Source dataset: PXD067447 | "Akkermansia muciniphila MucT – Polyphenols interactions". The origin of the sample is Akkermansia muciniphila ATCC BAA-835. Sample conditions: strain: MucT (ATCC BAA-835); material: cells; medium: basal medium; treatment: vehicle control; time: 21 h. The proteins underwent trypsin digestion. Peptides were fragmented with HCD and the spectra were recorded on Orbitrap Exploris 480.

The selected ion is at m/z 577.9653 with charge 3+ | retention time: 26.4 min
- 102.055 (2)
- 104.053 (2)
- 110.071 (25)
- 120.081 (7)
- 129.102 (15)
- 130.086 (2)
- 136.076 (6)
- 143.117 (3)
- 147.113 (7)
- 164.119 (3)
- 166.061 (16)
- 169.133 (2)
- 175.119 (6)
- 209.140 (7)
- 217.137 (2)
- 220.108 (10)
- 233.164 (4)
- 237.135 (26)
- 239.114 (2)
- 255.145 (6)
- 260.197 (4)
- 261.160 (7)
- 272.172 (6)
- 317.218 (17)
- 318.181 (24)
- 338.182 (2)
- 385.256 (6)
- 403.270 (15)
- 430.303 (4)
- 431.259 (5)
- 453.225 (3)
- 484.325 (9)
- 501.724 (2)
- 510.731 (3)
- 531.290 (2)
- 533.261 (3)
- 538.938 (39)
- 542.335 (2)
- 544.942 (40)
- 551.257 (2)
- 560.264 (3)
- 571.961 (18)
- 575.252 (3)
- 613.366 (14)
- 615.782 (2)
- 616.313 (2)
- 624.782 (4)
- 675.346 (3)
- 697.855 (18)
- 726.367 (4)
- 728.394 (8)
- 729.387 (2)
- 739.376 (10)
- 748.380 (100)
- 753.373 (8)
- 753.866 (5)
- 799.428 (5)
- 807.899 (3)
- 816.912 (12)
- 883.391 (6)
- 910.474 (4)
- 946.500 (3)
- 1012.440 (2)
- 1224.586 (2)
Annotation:
102.06: imm. E
110.07: imm. H
120.08: imm. F
136.08: imm. Y
175.12: y(1)
209.14: a(2)
237.14: b(2)
239.11: internal-HT
255.15: y(2)-NH3
272.17: y(2)
338.18: b(3)
385.26: y(3)
484.33: y(4)
544.94: y(13) 3+
551.26: b(9)-H2O 2+
560.26: b(9) 2+
571.96: precursor-H2O 3+
613.37: y(5)
615.78: b(10)-H2O 2+
624.78: b(10) 2+
697.86: y(11) 2+
728.39: y(6)
739.38: y(12)-H2O 2+
748.38: y(12) 2+
799.43: y(7)
807.90: y(13)-H2O 2+
816.91: y(13) 2+
946.50: y(8)
Likeliest peptide: VHTYREFADEVLPR [0.99]
Calculated monoisotopic mass: 1730.8740 Da
Precursor mass error: +0.0 ppm
Intensity explained: 60%
Backbone bonds with an ion: 11 of 13
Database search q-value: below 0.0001
Source protein: 1,4-alpha-glucan branching enzyme (Amuc_1751, B2UML3)
Position in protein: 189-202
Organism: Akkermansia muciniphila
Precursor neutral mass: 1730.874 Da